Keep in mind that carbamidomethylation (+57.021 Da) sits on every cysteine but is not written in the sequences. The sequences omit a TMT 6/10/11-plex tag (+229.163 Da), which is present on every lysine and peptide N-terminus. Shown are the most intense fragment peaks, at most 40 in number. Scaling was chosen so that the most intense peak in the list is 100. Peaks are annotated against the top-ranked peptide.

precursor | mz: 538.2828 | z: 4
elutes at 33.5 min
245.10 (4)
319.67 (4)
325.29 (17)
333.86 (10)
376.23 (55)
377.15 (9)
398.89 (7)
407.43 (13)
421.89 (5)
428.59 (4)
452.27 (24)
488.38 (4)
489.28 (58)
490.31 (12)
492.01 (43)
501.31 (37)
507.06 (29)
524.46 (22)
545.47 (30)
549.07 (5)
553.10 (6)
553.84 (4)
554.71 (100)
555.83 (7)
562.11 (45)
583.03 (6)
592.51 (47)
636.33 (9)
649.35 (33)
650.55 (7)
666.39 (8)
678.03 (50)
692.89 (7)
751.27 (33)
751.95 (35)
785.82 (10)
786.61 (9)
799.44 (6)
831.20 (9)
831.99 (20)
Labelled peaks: 554.71 b11^3+, 489.28 y2, 376.23 y1, 678.03 b9^2+, 592.51 b12^3+, 562.11 b7^2+, 501.31 b10^3+, 751.27 b10^2+, 649.35 y3, 452.27 b9^3+, 325.29 y3^2+, 490.31 y2 iso1, 831.20 b11^2+, 398.89 y4^2+, 245.10 y2^2+
ID: FHPEHFVCAFCLK 99%
Modifications: only the fixed ones
Theoretical neutral mass: 2149.1007 Da
Mass error: +0.6 ppm
Backbone bonds with an ion: 5 of 12
Source protein: Paxillin (PXN, P49023)
Residues: 554-566
Stretches of unproven order: F1-V7, C8-A9

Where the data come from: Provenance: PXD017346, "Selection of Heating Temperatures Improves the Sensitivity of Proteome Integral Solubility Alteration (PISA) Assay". In terms of species, the sample is from Homo sapiens. Experimental condition: material: cell line lysate. Enzymatic digestion was performed using trypsin. Fragmentation: CID; instrument: Orbitrap Fusion. Low-resolution MS/MS; allow 0.5 m/z on fragment masses.